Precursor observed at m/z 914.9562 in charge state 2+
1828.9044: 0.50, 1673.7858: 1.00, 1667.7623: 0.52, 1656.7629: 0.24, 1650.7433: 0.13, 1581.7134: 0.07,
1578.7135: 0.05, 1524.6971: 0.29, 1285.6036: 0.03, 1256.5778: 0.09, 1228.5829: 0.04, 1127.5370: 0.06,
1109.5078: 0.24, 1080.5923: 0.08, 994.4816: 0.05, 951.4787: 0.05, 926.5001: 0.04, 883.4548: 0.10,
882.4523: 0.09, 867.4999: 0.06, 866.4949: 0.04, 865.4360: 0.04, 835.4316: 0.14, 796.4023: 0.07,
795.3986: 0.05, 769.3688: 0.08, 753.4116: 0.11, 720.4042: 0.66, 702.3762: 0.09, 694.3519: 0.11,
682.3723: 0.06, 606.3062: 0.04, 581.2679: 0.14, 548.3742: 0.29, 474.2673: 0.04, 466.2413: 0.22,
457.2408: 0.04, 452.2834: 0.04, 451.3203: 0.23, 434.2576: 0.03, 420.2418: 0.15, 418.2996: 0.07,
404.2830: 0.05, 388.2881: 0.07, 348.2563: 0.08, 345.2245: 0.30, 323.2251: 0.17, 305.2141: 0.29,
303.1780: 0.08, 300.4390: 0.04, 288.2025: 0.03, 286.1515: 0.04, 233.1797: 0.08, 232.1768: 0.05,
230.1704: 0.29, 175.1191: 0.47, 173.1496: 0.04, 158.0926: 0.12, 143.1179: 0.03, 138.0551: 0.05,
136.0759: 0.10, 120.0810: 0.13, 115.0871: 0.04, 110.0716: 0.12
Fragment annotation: 175.1191 -> y1 | 288.2025 -> y2 | 345.2245 -> y3 | 474.2673 -> y4 | 720.4042 -> y6 | 835.4316 -> y7 | 1127.5370 -> y9 | 1228.5829 -> y10 | 1285.6036 -> y11 | 702.3762 -> b4 | 865.4360 -> b5 | 994.4816 -> b6 | 1109.5078 -> b7 | 1256.5778 -> b8 | 158.0926 -> y1-NH3 | 457.2408 -> y4-NH3 | 1828.9044 -> prec | 120.0810 -> F immonium | 136.0759 -> Y immonium | 305.2141 -> cleaved tag
Match: [TMTpro]-E[Dehydrated]QGTYEDFVEGLR - about even / [TMTpro]-EQGT[Dehydrated]YEDFVEGLR - less likely
Localization is not certain.
Measured neutral mass: 1827.898 Da

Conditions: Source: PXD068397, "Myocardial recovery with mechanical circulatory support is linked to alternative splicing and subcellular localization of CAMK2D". The sample was obtained from Homo sapiens. The peptides come from proteins digested with trypsin. For these measurements the instrument was Q Exactive HF-X. Charge deconvolution was applied to those fragments whose charge was readable.